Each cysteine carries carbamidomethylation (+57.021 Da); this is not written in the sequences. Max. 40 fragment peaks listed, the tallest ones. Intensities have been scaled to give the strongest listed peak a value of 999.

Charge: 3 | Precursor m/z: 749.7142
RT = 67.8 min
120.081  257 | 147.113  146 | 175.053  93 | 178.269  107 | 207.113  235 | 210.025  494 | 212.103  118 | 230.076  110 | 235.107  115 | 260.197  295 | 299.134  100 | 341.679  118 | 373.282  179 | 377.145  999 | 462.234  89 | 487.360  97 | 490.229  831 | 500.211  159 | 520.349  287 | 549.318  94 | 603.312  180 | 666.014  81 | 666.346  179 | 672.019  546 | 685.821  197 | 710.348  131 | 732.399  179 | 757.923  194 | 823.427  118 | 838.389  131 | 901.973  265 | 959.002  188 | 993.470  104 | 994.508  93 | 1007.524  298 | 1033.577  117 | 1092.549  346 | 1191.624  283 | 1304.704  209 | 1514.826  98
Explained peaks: 120.081 = imm. F, 147.113 = y1+, 175.053 = b1+, 549.318 = y5+, 993.470 = y10+, 994.508 = b8+
Hits:
1. (carb)-MLINQHTLLFGGDTNPAHPK (prob. 0.35)
2. anything else (prob. 0.65)
Neutral mass: 2246.121 Da

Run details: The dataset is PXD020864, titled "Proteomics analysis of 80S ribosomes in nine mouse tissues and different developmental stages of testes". The biological source of the sample is Mus musculus. Conditions of this sample: material: kidney; time: adult; extract: 80S ribosome (monosome) proteins. Digested with trypsin. These are HCD spectra acquired on Orbitrap Fusion Lumos.